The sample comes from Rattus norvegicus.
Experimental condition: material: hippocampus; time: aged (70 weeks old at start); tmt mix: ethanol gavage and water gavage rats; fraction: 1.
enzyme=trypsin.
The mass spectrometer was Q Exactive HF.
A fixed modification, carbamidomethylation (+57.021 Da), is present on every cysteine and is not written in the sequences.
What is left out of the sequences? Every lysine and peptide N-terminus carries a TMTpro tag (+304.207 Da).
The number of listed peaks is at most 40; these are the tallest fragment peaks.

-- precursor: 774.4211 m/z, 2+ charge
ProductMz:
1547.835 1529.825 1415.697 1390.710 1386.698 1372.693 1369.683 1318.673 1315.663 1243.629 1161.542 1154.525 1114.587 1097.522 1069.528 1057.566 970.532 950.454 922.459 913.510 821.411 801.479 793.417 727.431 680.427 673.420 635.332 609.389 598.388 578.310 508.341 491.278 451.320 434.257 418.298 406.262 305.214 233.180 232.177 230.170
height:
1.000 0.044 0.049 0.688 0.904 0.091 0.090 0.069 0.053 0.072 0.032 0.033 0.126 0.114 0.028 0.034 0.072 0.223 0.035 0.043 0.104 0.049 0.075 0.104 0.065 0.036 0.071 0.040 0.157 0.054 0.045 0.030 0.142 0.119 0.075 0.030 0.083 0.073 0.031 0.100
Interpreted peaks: 1547.84 (p), 950.45 (b6), 598.39 (y2), 451.32 (y1), 1114.59 (y7), 434.26 (b1), 1097.52 (b7), 727.43 (y3), 821.41 (b5), 305.21 (whole tag), 793.42 (a5), 970.53 (y5), 635.33 (b4), 578.31 (b3), 913.51 (y4), 922.46 (a6), 1057.57 (y6), 491.28 (b2), 406.26 (a1), 1069.53 (a7)
Top hit: EGSGWEFK, probability 99%
Modified residues: only the fixed ones
Mass error: -0.0 ppm
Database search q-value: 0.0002
From protein: Thiamine-triphosphatase (Thtpa, Q8CGV7)
Precursor neutral mass: 1546.828 Da